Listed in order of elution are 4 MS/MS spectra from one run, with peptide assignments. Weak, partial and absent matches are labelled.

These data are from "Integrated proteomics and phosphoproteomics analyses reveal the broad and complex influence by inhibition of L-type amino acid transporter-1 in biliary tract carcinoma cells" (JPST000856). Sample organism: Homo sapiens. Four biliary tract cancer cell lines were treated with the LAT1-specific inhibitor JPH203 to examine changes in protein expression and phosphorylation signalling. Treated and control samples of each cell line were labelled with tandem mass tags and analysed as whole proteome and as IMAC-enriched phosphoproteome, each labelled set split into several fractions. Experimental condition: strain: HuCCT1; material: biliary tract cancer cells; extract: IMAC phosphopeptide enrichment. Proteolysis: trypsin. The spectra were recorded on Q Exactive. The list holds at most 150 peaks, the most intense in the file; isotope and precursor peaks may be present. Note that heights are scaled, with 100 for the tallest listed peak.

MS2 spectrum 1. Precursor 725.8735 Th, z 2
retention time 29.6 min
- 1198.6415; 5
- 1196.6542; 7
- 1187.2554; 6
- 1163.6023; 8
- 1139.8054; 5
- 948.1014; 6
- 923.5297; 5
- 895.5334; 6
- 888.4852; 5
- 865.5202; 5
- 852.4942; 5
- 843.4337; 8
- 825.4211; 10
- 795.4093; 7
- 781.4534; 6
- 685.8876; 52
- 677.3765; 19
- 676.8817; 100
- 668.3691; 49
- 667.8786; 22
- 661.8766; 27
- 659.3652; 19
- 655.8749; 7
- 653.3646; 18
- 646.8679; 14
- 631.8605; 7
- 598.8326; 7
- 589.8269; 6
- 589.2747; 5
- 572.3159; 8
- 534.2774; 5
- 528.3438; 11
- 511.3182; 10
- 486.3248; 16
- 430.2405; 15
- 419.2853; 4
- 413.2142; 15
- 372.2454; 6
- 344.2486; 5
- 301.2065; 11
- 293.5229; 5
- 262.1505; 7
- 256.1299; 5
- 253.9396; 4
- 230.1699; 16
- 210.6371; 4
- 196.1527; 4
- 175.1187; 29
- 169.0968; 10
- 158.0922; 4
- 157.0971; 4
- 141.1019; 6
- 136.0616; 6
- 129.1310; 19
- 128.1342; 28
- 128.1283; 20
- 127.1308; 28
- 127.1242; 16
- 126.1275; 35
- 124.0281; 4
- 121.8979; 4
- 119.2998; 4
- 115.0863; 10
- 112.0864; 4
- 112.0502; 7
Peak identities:
  676.88 precursor-H3PO4++
  126.13 reporter
  175.12 y1
  128.13 reporter
  127.13 reporter
  128.13 reporter
  129.13 reporter
  127.12 reporter
  230.17 whole tag
  430.24 y4
  413.21 y4-NH3
  528.34 b3
  301.21 b1
  825.42 y9-H3PO4
  511.32 b3-NH3
  572.32 y6
  262.15 y2
  781.45 b6-H3PO4
  372.25 b2
  589.83 b11-H3PO4++
  923.53 b8-H3PO4
  256.13 internal PAS
  852.49 b7-H3PO4
  344.25 a2
  158.09 y1-NH3
  112.09 imm R-NH3
Rank 1: [TMT6plex]-AARPSS[Phospho]AAPASR (confidence 0.70); alternatively [TMT6plex]-AARPS[Phospho]SAAPASR (confidence 0.30)
Too few site-determining ions to place the modification firmly.
Protein's organism: Homo sapiens

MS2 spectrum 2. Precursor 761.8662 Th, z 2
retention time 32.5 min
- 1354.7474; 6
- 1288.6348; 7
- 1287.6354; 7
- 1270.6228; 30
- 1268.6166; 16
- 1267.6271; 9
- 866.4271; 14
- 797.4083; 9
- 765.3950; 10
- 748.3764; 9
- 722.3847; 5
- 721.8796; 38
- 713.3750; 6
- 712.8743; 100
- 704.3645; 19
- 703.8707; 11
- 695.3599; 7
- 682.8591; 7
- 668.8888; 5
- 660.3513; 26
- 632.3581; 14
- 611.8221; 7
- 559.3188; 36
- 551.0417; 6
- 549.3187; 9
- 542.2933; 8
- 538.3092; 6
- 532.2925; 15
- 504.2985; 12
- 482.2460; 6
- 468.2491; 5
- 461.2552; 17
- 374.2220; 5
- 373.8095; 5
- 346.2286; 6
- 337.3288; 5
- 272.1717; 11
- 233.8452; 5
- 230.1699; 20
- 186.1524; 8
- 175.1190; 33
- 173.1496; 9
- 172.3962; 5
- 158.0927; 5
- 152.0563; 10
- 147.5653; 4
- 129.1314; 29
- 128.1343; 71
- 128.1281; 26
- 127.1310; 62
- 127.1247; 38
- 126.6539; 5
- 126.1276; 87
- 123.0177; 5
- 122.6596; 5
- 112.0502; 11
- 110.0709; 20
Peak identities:
  712.87 precursor-H3PO4++
  126.13 reporter
  128.13 reporter
  127.13 reporter
  127.12 reporter
  559.32 y5
  175.12 y1
  129.13 reporter
  128.13 reporter
  660.35 b5
  110.07 imm H
  230.17 whole tag
  461.26 b3
  532.29 b4
  866.43 b7-H3PO4
  632.36 a5
  504.30 a4
  765.40 y7-H3PO4
  797.41 b6
  542.29 y5-NH3
  346.23 a2
  713.38 precursor-H3PO4++ isotope
  482.25 b8-H3PO4++
  158.09 y1-NH3
  374.22 b2
Rank 1: [TMT6plex]-GSSAQHS[Phospho]PSSLR (confidence 0.99)
Protein's organism: Homo sapiens

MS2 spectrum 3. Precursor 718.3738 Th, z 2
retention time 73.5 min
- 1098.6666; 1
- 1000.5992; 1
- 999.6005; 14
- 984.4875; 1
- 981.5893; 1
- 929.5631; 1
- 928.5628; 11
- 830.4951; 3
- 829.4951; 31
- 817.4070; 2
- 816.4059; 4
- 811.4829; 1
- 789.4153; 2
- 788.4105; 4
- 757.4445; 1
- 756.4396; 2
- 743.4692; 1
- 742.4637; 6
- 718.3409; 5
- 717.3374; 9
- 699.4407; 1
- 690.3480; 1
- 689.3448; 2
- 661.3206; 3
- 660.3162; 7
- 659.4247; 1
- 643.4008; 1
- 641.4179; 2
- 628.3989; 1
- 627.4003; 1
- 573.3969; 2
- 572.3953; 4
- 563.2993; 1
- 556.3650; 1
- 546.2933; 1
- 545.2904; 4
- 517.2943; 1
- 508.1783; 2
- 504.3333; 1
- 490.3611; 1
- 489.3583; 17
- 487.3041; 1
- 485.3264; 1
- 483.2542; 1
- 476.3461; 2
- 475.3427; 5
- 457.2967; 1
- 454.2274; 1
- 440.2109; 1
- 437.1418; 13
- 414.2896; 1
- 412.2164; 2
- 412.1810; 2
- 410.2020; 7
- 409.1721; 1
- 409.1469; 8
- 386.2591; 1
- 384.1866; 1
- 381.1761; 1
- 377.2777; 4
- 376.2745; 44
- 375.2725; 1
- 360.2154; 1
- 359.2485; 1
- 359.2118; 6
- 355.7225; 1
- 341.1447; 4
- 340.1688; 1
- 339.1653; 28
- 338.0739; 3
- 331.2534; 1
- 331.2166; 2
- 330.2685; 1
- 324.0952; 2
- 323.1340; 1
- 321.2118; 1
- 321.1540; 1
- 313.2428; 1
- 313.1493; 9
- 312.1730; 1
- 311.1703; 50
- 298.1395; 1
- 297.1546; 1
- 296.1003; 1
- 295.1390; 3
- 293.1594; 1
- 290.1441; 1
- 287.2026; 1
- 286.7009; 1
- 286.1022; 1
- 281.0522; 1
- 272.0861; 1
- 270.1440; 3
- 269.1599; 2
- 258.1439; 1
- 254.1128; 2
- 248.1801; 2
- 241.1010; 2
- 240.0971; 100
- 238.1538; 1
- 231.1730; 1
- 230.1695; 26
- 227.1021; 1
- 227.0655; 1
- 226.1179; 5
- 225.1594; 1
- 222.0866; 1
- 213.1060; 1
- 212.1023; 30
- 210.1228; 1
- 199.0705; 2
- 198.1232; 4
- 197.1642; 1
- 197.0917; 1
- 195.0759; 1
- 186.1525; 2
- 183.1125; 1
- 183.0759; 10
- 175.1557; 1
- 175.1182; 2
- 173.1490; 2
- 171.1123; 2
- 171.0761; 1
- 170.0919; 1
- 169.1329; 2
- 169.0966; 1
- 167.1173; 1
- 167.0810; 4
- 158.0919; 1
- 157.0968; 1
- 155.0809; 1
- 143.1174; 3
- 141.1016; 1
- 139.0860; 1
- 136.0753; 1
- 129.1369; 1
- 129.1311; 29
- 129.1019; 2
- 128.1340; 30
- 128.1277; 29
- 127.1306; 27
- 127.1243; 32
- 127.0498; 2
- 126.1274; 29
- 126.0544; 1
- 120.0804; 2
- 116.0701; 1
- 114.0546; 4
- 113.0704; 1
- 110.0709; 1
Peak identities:
  376.27 y1
  127.12 reporter
  128.13 reporter
  126.13 reporter
  128.13 reporter
  129.13 reporter
  127.13 reporter
  230.17 whole tag
  475.34 y2
  377.28 y1 isotope
  476.35 y2 isotope
  231.17 whole tag isotope
  129.14 reporter
  627.40 b5
  359.25 y1-NH3
  485.33 b3
  556.37 b4
  414.29 b2
  628.40 b5 isotope
Rank 1: [TMT6plex]-ALAAAS[Phospho]S[Phospho]VK[TMT6plex] (confidence 0.90)
Protein's organism: Homo sapiens

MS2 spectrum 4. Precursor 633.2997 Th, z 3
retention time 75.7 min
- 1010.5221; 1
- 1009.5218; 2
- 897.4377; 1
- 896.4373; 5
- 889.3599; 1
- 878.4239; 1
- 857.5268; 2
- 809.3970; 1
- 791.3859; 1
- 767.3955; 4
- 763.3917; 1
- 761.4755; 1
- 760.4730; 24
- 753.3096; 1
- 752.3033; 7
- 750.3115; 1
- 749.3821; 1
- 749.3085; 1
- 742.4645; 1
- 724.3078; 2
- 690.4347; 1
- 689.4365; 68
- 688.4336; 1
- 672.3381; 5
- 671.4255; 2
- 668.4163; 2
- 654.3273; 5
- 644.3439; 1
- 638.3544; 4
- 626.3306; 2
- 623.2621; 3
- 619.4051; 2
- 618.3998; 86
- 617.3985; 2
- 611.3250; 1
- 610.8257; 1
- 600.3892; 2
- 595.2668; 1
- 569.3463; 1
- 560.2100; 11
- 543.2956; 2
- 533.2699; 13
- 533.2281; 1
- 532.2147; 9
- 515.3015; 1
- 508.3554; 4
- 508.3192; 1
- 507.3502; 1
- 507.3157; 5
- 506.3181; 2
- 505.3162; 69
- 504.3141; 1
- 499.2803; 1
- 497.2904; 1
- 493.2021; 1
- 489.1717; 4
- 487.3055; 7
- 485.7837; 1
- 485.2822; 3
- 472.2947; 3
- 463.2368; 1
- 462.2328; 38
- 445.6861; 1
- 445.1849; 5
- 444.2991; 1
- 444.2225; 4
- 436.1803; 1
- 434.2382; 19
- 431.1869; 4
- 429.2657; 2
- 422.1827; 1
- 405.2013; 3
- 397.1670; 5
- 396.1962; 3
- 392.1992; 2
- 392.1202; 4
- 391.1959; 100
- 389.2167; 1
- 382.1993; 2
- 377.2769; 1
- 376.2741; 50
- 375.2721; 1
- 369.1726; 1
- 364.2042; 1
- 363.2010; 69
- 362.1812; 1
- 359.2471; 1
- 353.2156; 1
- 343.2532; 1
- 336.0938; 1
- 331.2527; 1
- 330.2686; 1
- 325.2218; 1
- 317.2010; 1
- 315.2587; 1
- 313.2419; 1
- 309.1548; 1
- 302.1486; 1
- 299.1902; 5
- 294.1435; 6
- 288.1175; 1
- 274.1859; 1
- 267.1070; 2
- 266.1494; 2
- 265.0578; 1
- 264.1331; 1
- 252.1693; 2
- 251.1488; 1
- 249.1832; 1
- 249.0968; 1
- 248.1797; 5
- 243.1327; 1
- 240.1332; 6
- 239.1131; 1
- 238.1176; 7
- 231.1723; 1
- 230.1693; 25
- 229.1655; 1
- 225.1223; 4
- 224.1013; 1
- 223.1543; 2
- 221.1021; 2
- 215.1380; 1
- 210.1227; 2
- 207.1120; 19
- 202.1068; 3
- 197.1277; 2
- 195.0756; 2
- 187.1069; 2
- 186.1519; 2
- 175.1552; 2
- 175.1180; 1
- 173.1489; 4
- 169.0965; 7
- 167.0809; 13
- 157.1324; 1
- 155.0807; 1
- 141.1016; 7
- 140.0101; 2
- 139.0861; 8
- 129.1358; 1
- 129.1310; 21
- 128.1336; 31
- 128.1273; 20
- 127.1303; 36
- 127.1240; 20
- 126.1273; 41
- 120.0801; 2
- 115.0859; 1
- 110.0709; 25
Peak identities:
  376.27 y1
  126.13 reporter
  127.13 reporter
  128.13 reporter
  110.07 imm H
  230.17 whole tag
  129.13 reporter
  127.12 reporter
  128.13 reporter
  752.30 b4
  654.33 b4-H3PO4
  397.17 b1
  445.18 b5++
  507.32 y2
  896.44 y5
  638.35 y3
  767.40 y4
  396.20 b5-H3PO4++
  623.26 b3
  724.31 a4
  1009.52 y6
  359.25 y1-NH3
  791.39 b5-H3PO4
  897.44 y5 isotope
  753.31 b4 isotope
  749.38 y4-H2O
  1010.52 y6 isotope
  595.27 a3
  889.36 b5
  369.17 a1
  231.17 whole tag isotope
  377.28 y1 isotope
  508.32 y2 isotope
  129.14 reporter
  445.69 b5++ isotope
  436.18 b5-H2O++
  878.42 y5-H2O
Rank 1: [TMT6plex]-S[Phospho]PEEHLEEMMK[TMT6plex] (confidence 0.90)
Protein's organism: Homo sapiens